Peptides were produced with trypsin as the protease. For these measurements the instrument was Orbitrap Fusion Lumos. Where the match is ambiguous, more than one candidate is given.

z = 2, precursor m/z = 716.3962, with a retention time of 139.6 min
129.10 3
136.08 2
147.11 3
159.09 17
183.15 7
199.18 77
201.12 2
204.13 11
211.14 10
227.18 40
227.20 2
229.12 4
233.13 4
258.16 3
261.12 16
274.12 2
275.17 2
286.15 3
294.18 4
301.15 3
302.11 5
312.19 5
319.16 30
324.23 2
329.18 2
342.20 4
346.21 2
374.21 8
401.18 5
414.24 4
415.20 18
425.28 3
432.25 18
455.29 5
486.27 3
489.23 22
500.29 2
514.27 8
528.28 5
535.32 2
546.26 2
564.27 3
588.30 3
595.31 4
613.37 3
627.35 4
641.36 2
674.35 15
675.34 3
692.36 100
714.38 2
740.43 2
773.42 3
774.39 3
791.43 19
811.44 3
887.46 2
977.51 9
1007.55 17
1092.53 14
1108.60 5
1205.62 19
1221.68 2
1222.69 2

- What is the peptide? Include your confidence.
  1. LILDWVPYIN[Deamidated]GK | 99%

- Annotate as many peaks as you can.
  129.10: y1-H2O, 136.08: imm(Y), 147.11: y1, 159.09: imm(W), 199.18: a2, 201.12: int(LD-CO), 204.13: y2, 227.18: b2, 229.12: int(LD), 233.13: int(PY-CO), 258.16: int(WV-CO), 261.12: int(PY), 274.12: int(DW-CO), 286.15: int(WV), 301.15: y3-H2O, 302.11: int(DW), 319.16: y3, 342.20: int(ILD), 374.21: int(PYI), 401.18: int(DWV), 414.24: y4-H2O, 415.20: int(LDW), 432.25: y4, 455.29: b4, 489.23: int(PYIN[Deamidated]), 514.27: int(LDWV), 528.28: int(ILDW), 595.31: y5, 613.37: a5, 641.36: b5, 692.36: y6, 740.43: b6, 791.43: y7, 977.51: y8, 1092.53: y9, 1205.62: y10

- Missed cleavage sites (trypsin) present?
  Count: 0.

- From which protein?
  Cytochrome b-c1 complex subunit 10 (UQCR11, O14957), residues 40 to 51.

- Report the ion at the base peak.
  The ion observed at m/z 692.36 is y6. It represents the last 6 residues (PYINGK), charge 1+.

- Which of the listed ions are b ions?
  b2, b4, b5 and b6.